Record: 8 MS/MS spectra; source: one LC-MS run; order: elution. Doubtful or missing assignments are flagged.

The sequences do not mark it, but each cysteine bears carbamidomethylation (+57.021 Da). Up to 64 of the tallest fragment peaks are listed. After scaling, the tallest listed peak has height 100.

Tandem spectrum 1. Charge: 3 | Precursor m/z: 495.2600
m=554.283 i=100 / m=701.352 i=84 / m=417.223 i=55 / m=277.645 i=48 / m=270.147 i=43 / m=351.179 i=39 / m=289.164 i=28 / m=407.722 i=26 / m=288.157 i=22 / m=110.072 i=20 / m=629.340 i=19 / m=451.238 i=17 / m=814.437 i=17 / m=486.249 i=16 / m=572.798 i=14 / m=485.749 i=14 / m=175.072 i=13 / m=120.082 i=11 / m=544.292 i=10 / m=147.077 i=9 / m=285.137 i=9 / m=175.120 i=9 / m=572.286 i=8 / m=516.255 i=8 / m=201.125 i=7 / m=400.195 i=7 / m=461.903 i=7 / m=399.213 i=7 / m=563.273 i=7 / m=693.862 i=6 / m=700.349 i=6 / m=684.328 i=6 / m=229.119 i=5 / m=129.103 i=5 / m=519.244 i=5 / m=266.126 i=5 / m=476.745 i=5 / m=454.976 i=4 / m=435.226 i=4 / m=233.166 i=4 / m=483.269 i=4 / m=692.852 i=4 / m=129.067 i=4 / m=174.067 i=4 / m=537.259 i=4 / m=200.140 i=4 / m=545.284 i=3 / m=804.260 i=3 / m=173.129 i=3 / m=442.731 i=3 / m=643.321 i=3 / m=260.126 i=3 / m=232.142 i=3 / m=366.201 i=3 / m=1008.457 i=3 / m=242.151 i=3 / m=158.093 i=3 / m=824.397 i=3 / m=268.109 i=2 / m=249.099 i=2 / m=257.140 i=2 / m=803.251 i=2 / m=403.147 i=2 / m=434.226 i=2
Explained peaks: y1 +R (175.120); y2 +G (232.142); y3 +G (289.164); y4 +Q (417.223); y5 +H (554.283); y5^2 (277.645); y6 +F (701.352); y6^2 (351.179); y7 +L (814.437); y7^2 (407.722); y8^2 +S (451.238); y1-NH3 (158.093); y4-NH3 (400.195); y5-NH3 (537.259); y6-NH3 (684.328); y7-NH3^2 (399.213); y9-H2O^2 (485.749); internal SS-CO (147.077); internal SL-CO (173.129); internal SS (175.072); internal SL (201.125); internal FH-CO (257.140); internal HQ (266.126); internal SSL-H2O (270.147); internal FH (285.137); internal SSL (288.157); internal SSLF (435.226); H immonium (110.072); F immonium (120.082); y9-H2O^2 isotope (486.249)
Peptide call: [Acetyl]-VPEKSSLFHQGGR, probability 0.90
Modifications: acetylation on the N-terminus; Elemental formula: C65H102N20O20; Matched intensity: 79%; From protein: Nucleoporin Nup43 (NUP43, Q8NFH3); Protein positions: 295-307; Precursor neutral mass: 1482.758 Da; Residues whose order the peaks leave open: V1-S5

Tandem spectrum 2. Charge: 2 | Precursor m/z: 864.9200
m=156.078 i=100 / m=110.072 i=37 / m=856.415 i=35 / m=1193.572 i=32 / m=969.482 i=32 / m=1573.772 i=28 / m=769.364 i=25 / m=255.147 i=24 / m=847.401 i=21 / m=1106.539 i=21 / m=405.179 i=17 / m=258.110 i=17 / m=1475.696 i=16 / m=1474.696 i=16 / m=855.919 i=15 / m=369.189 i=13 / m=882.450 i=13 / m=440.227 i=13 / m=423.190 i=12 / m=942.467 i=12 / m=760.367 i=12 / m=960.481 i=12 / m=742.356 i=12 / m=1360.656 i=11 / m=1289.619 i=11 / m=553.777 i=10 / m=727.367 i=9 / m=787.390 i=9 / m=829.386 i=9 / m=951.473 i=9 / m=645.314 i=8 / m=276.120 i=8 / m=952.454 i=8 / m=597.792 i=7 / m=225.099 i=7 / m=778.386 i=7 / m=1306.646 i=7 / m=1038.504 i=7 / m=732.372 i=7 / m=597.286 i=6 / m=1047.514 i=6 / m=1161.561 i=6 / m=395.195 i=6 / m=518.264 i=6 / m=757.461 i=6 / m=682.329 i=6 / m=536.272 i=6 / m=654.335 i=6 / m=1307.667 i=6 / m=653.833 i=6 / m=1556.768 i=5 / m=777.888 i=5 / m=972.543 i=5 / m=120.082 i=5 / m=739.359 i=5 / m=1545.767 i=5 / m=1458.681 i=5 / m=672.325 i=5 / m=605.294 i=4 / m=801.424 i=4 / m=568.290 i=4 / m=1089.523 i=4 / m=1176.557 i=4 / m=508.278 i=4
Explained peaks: y1 +H (156.078); y2 +V (255.147); y3 +N (369.189); y4 +A (440.227); y5 +Q (568.290); y6 +N (682.329); y7 +S (769.364); y8 +I (882.450); y9 +S (969.482); y10 +H (1106.539); y10^2 (553.777); y11 +S (1193.572); y11^2 (597.286); y12 +L (1306.646); y12^2 (653.833); y13^2 +F (727.367); y14^2 +T (777.888); b3 +SST (276.120); b4 +F (423.190); b5 +L (536.272); b7 +SH (760.367); b8 +S (847.401); b9 +I (960.481); b10 +S (1047.514); b11 +N (1161.561); b12 +Q (1289.619); b12^2 (645.314); b13 +A (1360.656); b14 +N (1474.696); b15 +V (1573.772); b15^2 (787.390); y9-H2O (951.473); y9-NH3 (952.454); y10-NH3 (1089.523); y11-NH3 (1176.557); b3-H2O (258.110); b4-H2O (405.179); b5-H2O (518.264); b6-H2O (605.294); b7-H2O (742.356); b8-H2O (829.386); b9-H2O (942.467); b13-NH3^2 (672.325); b15-H2O^2 (778.386); a4 (395.195); a5 (508.278); a7 (732.372); a15 (1545.767); prec-H2O^2 (855.919); prec-NH3^2 (856.415); internal SH (225.099); H immonium (110.072); F immonium (120.082); y11^2 isotope (597.792); y12^2 isotope (654.335); b14 isotope (1475.696)
Peptide call: SSTFLSHSISNQANVH, probability 0.90
Modifications: none; Elemental formula: C73H113N23O26; Matched intensity: 95%; From protein: Nucleoporin Nup43 (NUP43, Q8NFH3); Protein positions: 308-323; Precursor neutral mass: 1727.825 Da; Residues whose order the peaks leave open: none

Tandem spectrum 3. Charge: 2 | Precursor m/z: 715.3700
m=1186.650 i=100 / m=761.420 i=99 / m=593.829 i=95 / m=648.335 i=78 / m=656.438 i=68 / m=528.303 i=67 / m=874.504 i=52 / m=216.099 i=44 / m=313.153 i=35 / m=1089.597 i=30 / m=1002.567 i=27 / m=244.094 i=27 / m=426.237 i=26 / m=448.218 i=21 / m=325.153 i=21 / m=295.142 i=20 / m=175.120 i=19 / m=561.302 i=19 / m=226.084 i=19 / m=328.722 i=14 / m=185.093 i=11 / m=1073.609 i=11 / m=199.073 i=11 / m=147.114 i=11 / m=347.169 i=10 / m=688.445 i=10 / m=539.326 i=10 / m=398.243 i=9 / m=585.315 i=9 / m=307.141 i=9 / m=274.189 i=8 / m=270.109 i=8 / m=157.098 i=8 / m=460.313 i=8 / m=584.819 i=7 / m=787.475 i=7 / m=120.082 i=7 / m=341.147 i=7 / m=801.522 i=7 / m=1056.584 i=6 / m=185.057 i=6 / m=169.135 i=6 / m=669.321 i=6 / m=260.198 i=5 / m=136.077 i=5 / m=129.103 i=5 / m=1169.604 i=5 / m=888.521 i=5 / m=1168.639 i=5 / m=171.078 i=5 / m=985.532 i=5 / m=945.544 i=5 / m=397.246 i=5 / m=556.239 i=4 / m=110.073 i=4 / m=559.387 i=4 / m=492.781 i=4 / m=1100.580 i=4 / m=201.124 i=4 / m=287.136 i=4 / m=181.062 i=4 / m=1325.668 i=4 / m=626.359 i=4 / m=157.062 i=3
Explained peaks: y1 +R (175.120); y3 +GD (347.169); y4 +T (448.218); y5 +L (561.302); y6 +S (648.335); y7 +L (761.420); y8 +I (874.504); y9 +Q (1002.567); y10 +S (1089.597); y11 +P (1186.650); y11^2 (593.829); b2 +NE (244.094); b3 +P (341.147); b5 +SQ (556.239); b6 +I (669.321); y9-NH3 (985.532); y9-H2O^2 (492.781); y11-H2O (1168.639); y11-H2O^2 (584.819); y11-NH3^2 (585.315); b2-H2O (226.084); a2 (216.099); a3 (313.153); internal PS-CO (157.098); internal PS (185.093); internal LS (201.124); internal PSQI (426.237); internal PSQIL (539.326)
Peptide call: NEPSQILSLTGDR, probability 0.99
Modifications: none; Elemental formula: C59H100N18O23; Matched intensity: 67%; From protein: Nucleoporin Nup43 (NUP43, Q8NFH3); Protein positions: 205-217; Precursor neutral mass: 1428.725 Da; Residues whose order the peaks leave open: N1-E2, G11-D12

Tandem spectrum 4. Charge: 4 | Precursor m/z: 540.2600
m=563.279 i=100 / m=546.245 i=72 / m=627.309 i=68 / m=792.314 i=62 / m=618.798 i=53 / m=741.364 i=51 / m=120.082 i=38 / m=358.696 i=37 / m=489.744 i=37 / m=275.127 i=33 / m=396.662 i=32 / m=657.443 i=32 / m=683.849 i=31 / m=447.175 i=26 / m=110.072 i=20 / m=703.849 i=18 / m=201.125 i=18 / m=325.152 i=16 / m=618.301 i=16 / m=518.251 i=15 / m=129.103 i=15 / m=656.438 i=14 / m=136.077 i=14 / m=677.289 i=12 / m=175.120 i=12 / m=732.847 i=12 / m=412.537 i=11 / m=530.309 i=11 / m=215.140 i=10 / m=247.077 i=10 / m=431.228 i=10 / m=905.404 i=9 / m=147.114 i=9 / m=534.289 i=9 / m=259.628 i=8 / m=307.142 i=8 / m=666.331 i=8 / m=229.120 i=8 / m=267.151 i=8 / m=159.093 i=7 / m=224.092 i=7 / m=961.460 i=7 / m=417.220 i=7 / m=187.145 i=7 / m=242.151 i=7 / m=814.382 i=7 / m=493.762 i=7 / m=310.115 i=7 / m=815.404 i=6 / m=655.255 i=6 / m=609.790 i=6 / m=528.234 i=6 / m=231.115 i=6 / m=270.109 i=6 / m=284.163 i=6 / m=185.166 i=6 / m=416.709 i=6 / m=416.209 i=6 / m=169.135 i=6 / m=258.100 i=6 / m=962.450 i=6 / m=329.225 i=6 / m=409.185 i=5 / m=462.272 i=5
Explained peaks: y6^2 (358.696); y7^2 +D (416.209); y8^2 +F (489.744); y9^2 +F (563.279); y10^2 +Q (627.309); y11^2 +L (683.849); y12^2 +D (741.364); b2 +HH (275.127); b4 +GD (447.175); b4^2 (224.092); b5 +V (546.245); b6 +M (677.289); b7 +D (792.314); b7^2 (396.662); b8 +L (905.404); y7-NH3 (814.382); y8-NH3 (961.460); y10-H2O^2 (618.301); y10-NH3^2 (618.798); y12-NH3^2 (732.847); b5-H2O (528.234); a5 (518.251); internal DL-CO (201.125); internal DL (229.120); internal VM (231.115); internal LQ (242.151); internal MD (247.077); internal HGD (310.115); internal HGDV (409.185); H immonium (110.072); F immonium (120.082); y7^2 isotope (416.709)
Peptide call: HHGDVMDLQFFDQ[Deamidated]ERIVA, probability 0.75; alternatively HHGDVMDLQ[Deamidated]FFDQERIVA, probability 0.25
From protein: Nucleoporin Nup43 (NUP43, Q8NFH3); Protein positions: 73-90; Precursor neutral mass: 2157.011 Da

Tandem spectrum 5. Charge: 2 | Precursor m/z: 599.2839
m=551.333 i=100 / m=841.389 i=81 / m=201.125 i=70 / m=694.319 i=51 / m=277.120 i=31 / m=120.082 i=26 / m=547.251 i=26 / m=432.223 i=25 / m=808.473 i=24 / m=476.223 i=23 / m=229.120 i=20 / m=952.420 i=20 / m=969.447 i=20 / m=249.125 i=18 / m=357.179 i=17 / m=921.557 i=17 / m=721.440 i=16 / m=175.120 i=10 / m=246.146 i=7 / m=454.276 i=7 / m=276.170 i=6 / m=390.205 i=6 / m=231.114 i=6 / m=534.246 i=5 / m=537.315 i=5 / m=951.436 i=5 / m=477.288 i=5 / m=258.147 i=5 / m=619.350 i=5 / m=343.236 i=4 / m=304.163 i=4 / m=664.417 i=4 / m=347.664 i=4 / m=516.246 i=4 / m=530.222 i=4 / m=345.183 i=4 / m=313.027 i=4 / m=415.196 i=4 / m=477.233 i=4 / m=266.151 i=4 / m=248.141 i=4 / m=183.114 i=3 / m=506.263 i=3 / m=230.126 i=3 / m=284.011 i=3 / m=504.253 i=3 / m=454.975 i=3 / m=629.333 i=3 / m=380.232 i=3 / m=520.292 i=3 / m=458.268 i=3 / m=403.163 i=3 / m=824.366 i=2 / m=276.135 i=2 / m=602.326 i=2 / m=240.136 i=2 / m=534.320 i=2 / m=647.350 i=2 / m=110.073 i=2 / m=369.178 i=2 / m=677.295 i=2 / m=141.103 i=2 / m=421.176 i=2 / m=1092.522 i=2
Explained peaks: y1 +R (175.120); y2 +E (304.163); y3 +Q (432.223); y4 +D (547.251); y5 +F (694.319); y5^2 (347.664); y6 +F (841.389); y7 +Q (969.447); b2 +DL (229.120); b3 +Q (357.179); b4 +F (504.253); y3-NH3 (415.196); y4-NH3 (530.222); y5-NH3 (677.295); y6-NH3 (824.366); y7-H2O (951.436); y7-NH3 (952.420); y7-H2O^2 (476.223); a2 (201.125); internal QF-CO (248.141); internal QF (276.135); F immonium (120.082)
Peptide call: DLQFFDQER, probability 0.99
Modifications: none; Elemental formula: C53H76N14O18; Matched intensity: 56%; From protein: Nucleoporin Nup43 (NUP43, Q8NFH3); Protein positions: 79-87; Precursor neutral mass: 1196.553 Da; Residues whose order the peaks leave open: D1-L2

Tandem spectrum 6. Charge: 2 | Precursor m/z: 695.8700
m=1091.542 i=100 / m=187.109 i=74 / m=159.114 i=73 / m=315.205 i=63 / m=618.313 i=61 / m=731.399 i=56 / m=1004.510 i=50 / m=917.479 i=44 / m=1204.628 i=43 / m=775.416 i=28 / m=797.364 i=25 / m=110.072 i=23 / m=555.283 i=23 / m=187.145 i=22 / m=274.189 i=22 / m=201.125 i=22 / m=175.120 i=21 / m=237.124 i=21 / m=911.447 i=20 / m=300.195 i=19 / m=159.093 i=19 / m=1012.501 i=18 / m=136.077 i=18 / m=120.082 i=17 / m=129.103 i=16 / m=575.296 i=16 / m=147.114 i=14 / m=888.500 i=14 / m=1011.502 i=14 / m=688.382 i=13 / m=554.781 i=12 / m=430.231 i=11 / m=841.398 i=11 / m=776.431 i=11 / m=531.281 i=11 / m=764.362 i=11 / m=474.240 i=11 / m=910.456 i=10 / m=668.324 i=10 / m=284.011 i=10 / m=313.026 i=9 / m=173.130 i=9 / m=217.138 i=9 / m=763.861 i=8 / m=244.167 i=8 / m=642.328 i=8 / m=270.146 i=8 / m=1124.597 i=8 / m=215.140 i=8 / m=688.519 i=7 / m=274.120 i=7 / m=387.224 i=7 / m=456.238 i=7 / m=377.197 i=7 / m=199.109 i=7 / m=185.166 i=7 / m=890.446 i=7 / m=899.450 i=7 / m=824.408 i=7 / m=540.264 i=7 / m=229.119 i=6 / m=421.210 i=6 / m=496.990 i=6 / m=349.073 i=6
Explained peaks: y1 +K (147.114); y3 +PA (315.205); y4 +D (430.231); y5 +T (531.281); y6 +S (618.313); y7 +L (731.399); y8 +W (917.479); y9 +S (1004.510); y10 +S (1091.542); y11 +I (1204.628); b2 +SV (187.109); b3 +I (300.195); b4 +S (387.224); y1-H2O (129.103); y2-NH3 (201.125); b6-H2O (642.328); a2 (159.114); internal SW (274.120); internal ISSW (474.240); W immonium (159.093)
Peptide call: SVISSWLSTDPAK, probability 0.99
Modifications: none; Elemental formula: C62H99N15O21; Matched intensity: 57%; From protein: Nucleoporin Nup43 (NUP43, Q8NFH3); Protein positions: 325-337; Precursor neutral mass: 1389.725 Da; Residues whose order the peaks leave open: S1-V2, P11-A12

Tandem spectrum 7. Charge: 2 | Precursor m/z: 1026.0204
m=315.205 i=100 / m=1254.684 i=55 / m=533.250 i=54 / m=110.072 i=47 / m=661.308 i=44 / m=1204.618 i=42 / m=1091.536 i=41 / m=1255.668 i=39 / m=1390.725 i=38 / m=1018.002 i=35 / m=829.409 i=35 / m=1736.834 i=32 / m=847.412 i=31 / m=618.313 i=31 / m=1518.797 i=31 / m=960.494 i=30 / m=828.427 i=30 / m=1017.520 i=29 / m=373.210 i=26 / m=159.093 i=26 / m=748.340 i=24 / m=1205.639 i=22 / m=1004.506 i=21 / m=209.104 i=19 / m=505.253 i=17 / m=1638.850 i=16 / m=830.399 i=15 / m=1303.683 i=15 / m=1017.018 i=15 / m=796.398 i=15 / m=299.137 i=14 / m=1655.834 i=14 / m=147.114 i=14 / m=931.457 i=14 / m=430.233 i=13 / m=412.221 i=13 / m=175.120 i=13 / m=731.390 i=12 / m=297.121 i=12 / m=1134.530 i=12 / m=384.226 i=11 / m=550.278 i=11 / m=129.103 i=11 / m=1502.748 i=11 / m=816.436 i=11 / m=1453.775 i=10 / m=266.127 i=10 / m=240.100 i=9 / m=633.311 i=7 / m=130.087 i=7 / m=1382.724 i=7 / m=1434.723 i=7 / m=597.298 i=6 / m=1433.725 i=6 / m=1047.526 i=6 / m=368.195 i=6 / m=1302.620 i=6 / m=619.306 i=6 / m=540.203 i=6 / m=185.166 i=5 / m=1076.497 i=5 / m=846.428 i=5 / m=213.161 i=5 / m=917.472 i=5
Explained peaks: y1 +K (147.114); y3 +PA (315.205); y4 +D (430.233); y6 +ST (618.313); y7 +L (731.390); y8 +W (917.472); y9 +S (1004.506); y10 +S (1091.536); y11 +I (1204.618); y12 +V (1303.683); y13 +S (1390.725); y14 +Q (1518.797); y15 +H (1655.834); y15^2 (828.427); b3 +[Gln->pyro-Glu]-QAN (297.121); b5 +VH (533.250); b6 +Q (661.308); b7 +S (748.340); b8 +V (847.412); b9 +I (960.494); b10 +S (1047.526); b13 +SWL (1433.725); b16 +STD (1736.834); y1-H2O (129.103); y1-NH3 (130.087); y4-H2O (412.221); b8-H2O (829.409); b12-H2O (1302.620); b14-H2O (1502.748); a5 (505.253); a6 (633.311); prec-H2O^2 (1017.018); internal VI-CO (185.166); internal VI (213.161); internal HQ (266.127); H immonium (110.072); W immonium (159.093); prec-H2O^2 isotope (1017.520); b13 isotope (1434.723)
Peptide call: [Gln->pyro-Glu]-QANVHQSVISSWLSTDPAK, probability 0.99
Modifications: cyclisation to pyroglutamate on the N-terminus; Elemental formula: C90H139N25O30; Matched intensity: 70%; From protein: Nucleoporin Nup43 (NUP43, Q8NFH3); Protein positions: 319-337; Precursor neutral mass: 2050.026 Da; Residues whose order the peaks leave open: Q1-N3, S14-T15, P17-A18

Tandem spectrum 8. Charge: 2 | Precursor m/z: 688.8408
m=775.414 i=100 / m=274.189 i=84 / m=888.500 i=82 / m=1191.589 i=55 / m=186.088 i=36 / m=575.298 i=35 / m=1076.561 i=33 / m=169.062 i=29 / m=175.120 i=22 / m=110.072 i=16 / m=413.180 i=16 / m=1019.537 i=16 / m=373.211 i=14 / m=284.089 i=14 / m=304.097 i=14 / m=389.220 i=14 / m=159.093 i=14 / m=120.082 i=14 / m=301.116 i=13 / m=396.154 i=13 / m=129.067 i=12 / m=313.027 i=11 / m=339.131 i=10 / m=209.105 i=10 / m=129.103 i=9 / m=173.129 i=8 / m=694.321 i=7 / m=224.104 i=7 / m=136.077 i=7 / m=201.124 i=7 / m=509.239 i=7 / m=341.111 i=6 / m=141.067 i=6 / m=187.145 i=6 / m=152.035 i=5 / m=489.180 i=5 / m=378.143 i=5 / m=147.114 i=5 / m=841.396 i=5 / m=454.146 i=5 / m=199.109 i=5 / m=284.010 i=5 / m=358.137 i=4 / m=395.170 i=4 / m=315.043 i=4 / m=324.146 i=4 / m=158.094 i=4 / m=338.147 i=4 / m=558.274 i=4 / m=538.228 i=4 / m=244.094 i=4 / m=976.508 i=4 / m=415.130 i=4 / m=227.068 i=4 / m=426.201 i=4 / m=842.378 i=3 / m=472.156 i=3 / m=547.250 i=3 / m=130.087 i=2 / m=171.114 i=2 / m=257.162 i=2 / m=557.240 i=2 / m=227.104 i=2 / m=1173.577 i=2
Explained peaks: y1 +R (175.120); y2 +V (274.189); y3 +D (389.220); y4 +W (575.298); y6 +SI (775.414); y7 +L (888.500); y8 +M (1019.537); y9 +G (1076.561); y10 +D (1191.589); b2 +GQ (186.088); b3 +D (301.116); b4 +G (358.137); b5 +M (489.180); y2-NH3 (257.162); y4-NH3 (558.274); y10-H2O (1173.577); b2-NH3 (169.062); b3-NH3 (284.089); b4-NH3 (341.111); b5-NH3 (472.156); a2 (158.094); internal LS-CO (173.129); internal LS (201.124); internal QD (244.094); internal DGM (304.097); W immonium (159.093)
Peptide call: GQDGMLSIWDVR, probability 0.99
Modifications: none; Elemental formula: C59H93N17O19S; Matched intensity: 71%; From protein: Nucleoporin Nup43 (NUP43, Q8NFH3); Protein positions: 237-248; Precursor neutral mass: 1375.667 Da; Residues whose order the peaks leave open: G1-Q2, S7-I8

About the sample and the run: The sample was sourced from Homo sapiens. Fragmentation | HCD.